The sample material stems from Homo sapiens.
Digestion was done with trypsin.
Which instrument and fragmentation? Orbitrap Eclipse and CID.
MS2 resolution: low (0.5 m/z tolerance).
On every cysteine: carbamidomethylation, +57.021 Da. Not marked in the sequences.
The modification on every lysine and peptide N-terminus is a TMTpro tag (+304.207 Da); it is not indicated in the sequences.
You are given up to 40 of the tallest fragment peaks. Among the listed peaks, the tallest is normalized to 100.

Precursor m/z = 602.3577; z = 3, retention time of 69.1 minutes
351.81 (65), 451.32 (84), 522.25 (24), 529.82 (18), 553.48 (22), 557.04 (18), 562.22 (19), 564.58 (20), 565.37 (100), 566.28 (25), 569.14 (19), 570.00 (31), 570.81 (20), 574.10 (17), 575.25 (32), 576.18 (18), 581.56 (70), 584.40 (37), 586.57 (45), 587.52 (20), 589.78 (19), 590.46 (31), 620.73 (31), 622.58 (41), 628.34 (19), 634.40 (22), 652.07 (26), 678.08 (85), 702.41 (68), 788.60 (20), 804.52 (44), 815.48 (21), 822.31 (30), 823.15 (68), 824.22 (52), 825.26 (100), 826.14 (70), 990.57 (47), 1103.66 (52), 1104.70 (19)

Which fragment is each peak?
y1 (451.32), y2 (565.37), y3 (702.41), y3²⁺ (351.81), y4 (815.48), y6²⁺ (529.82), y7²⁺ (586.57), b3 (634.40), b5 (804.52), b6 (990.57), b7 (1103.66), b8²⁺ (620.73), b9²⁺ (678.08), y2 iso1 (566.28), b7 iso1 (1104.70)

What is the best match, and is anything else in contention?
LSELGWLHNK (0.99)

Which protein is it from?
Gamma-tubulin complex component 3 (TUBGCP3, Q96CW5), residues 294 to 303.

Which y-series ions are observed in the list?
y1, y2, y3, y4, y6 and y7.

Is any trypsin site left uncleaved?
Zero missed sites.